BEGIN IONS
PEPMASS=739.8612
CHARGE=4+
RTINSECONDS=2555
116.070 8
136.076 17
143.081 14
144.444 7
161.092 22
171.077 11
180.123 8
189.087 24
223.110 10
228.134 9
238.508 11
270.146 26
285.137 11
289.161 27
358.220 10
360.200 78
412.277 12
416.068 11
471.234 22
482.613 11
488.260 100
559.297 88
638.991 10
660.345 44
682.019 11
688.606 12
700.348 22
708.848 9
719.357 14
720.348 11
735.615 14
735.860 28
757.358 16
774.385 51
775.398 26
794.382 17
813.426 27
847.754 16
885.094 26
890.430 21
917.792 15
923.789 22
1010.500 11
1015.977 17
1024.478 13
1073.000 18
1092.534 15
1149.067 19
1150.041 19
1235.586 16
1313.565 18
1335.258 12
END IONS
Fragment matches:
| m/z | ion |
|---|---|
| 289.161 | y(3) |
| 360.200 | y(4) |
| 488.260 | y(5) |
| 559.297 | y(6) |
| 660.345 | y(7) |
| 774.385 | y(8) |
| 1024.478 | y(10) |
| 1313.565 | y(12) |
| 1015.977 | y(18)++ |
| 847.754 | y(22)+++ |
| 890.430 | y(23)+++ |
| 189.087 | b(2) |
| 700.348 | b(6) |
| 813.426 | b(7) |
| 1010.500 | b(17)++ |
| 1149.067 | b(19)++ |
| 471.234 | y(5)-NH3 |
| 757.358 | y(8)-NH3 |
| 171.077 | b(2)-H2O |
| 270.146 | b(3)-H2O |
| 161.092 | a(2) |
| 735.615 | parent-NH3++++ |
| 228.134 | internal VQ |
| 285.137 | internal FH |
| 136.076 | immonium Y |
| 735.860 | parent-NH3++++ 13C |
Top hit: STVQFHILGMKC[+57.0215]KIC[+57.0215]ESYNTAQAGGR
Confidence in the match: firm, 99%
Competing matches: none
PTMs: carbamidomethylation on C12 and carbamidomethylation on C15
Formula: C125H202N38O39S3
Cleavages seen: 15 of 25
Organism: Homo sapiens
Observed mass: 2955.416 Da

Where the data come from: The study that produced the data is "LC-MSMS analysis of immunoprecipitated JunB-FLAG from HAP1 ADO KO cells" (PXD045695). Sampled organism(s): Homo sapiens. Experimental condition: strain: HAP1; material: cells; genotype: ADO knockout, transfected with JUNB-FLAG plasmid; health: chronic myelogenous leukemia derived cell line; treatment: non-targeting control siRNA; dose: 25 nM siRNA; medium: IMDM; extract: JUNB-FLAG immunoprecipitation (Flag-Trap), Arg-C digest. Acquired on Orbitrap Eclipse with HCD.